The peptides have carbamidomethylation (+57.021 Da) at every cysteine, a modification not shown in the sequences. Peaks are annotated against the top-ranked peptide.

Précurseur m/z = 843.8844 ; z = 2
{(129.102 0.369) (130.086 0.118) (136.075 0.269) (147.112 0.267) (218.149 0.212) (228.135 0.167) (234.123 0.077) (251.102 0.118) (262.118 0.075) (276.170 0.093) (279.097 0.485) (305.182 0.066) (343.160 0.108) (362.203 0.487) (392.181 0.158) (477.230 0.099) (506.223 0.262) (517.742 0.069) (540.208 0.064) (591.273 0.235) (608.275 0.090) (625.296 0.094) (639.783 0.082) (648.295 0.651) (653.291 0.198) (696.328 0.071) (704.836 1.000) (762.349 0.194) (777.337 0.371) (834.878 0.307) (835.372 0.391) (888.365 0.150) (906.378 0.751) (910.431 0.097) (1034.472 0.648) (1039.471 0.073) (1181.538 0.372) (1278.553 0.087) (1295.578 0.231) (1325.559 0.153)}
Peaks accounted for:
129.102	y1-H2O
130.086	y1-NH3
136.075	Y immonium
147.112	y1
218.149	y2
228.135	internal-LN
234.123	internal-NF-CO
251.102	a2
262.118	internal-NF
276.170	internal-FK
279.097	b2
305.182	y3
343.160	internal-DLN
362.203	y4
392.181	b3
477.230	y5
506.223	b4
517.742	y10++
591.273	y6
625.296	a5
639.783	y12-NH3++
648.295	y7
653.291	b5
696.328	y13-NH3++
704.836	y13++
762.349	y14++
777.337	y8
834.878	parent-H2O++
835.372	parent-NH3++
888.365	y9-H2O
906.378	y9
910.431	b7
1034.472	y10
1039.471	b8
1181.538	y11
1278.553	y12-NH3
1295.578	y12
1325.559	b11
Proposed peptides:
1. YDLNFKEEGNDGSAK	secure, 99%
Formula: C72H107N19O28
Mass error: +0.6 ppm
Matched intensity: 98%
Bonds covered: 14 of 14
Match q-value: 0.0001
Taxon: Marchantia polymorpha
Neutral mass: 1685.754 Da
Stretches of unproven order: none

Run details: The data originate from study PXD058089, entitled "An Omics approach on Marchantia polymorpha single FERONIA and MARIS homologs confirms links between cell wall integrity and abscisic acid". The biological material was derived from Marchantia polymorpha. Sample conditions: run type: fraction series; material: thallus with rhizoids; pooled conditions: Tak-1, Tak-2, Mpfer-1, Mpmri-1; extract: strong cation exchange fractionation; fraction: SCX fraction 5. enzyme=trypsin. Setup: Q Exactive Plus, HCD.